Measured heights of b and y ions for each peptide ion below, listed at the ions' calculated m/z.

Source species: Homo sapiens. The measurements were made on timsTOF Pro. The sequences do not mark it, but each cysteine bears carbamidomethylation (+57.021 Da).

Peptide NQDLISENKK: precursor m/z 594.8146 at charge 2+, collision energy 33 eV
243.109  67 "b2"
358.136  60 "b3"
389.251  38 "y3"
471.220  59 "b4"
518.293  100 "y4"
584.304  59 "b5"
605.325  100 "y5"
718.409  65 "y6"
800.378  60 "b7"
831.493  52 "y7"
946.520  58 "y8"

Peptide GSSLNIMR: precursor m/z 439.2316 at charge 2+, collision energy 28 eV
306.159  59 "y2"
419.243  20 "y3"
533.286  100 "y4"
646.370  74 "y5"
733.403  64 "y6"

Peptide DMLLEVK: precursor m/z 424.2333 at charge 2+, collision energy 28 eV
246.181  100 "y2"
247.075  30 "b2"
488.308  66 "y4"
601.392  44 "y5"
602.285  24 "b5"
732.432  34 "y6"